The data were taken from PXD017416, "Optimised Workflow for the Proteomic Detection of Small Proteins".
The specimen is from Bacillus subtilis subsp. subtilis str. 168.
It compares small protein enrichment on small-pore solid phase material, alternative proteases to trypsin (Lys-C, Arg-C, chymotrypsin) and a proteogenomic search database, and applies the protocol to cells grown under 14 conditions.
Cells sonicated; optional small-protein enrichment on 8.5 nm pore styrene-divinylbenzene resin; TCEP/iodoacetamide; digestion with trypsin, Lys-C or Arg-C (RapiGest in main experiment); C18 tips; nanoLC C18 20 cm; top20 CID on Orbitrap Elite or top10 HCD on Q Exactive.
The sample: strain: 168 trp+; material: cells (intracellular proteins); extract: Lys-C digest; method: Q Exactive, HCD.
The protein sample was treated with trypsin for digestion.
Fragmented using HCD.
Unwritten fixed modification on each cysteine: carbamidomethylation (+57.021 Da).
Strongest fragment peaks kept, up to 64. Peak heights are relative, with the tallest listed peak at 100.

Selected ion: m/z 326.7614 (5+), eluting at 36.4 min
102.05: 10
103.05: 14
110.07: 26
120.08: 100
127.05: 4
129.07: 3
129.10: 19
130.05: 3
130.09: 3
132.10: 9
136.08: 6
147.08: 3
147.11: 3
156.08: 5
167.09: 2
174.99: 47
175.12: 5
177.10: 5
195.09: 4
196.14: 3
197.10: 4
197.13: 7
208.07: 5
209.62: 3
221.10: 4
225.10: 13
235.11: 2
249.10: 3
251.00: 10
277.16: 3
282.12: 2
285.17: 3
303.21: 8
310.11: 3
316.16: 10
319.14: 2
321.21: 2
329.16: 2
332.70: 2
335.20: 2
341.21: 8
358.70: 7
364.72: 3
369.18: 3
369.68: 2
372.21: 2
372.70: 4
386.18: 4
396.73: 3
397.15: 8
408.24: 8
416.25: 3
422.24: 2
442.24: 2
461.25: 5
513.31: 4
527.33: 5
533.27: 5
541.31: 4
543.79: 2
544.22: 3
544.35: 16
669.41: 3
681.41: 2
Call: FSHGDFEEHGARIK, more likely than not
Ions assigned:
immonium F 120.08
immonium H 110.07
y1-18 129.10
y5 544.35
immonium E 102.05
y6^2+ 341.21
int(SHGD) 397.15
y8-18^2+ 461.25
y5-17 527.33
int(HGD) 310.11
int(GAR) 285.17
b5 544.22
y1-17 130.09
y7-18^2+ 396.73
y1 147.11
b2 235.11
y6 681.41
y9^2+ 543.79
y6-17^2+ 332.70
int(SHG) 282.12